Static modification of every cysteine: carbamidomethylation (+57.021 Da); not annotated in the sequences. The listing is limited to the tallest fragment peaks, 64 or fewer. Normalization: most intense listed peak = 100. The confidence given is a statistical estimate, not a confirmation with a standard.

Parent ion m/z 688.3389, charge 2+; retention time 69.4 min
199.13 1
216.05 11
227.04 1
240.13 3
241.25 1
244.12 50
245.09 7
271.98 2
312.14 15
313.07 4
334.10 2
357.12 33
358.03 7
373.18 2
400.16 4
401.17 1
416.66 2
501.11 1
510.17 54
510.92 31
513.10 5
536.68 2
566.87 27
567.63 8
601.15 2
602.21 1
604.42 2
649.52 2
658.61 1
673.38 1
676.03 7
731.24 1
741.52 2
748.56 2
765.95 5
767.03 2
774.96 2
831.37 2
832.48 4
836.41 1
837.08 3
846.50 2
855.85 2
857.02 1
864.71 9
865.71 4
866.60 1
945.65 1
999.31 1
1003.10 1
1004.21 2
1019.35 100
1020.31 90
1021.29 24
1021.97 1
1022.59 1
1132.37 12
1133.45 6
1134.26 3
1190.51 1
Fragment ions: 216.05 a2, 244.12 y2 or b2, 357.12 b3, 358.03 b3+i, 373.18 y3, 510.17 y8²⁺, 566.87 y9²⁺, 1019.35 y8, 1132.37 b9 or y9
Likeliest peptide: GWIPCLEFEPK
Probability: 0.95
Formula: C65H94N14O17S
Monoisotopic mass: 1374.6642 Da
Mass error: -0.7 ppm
Explained intensity: 52%
Neutral mass: 1374.663 Da

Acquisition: Digestion protease: trypsin. Fragmentation | CID. Fragments were measured at unit resolution, so match them within 0.5 m/z.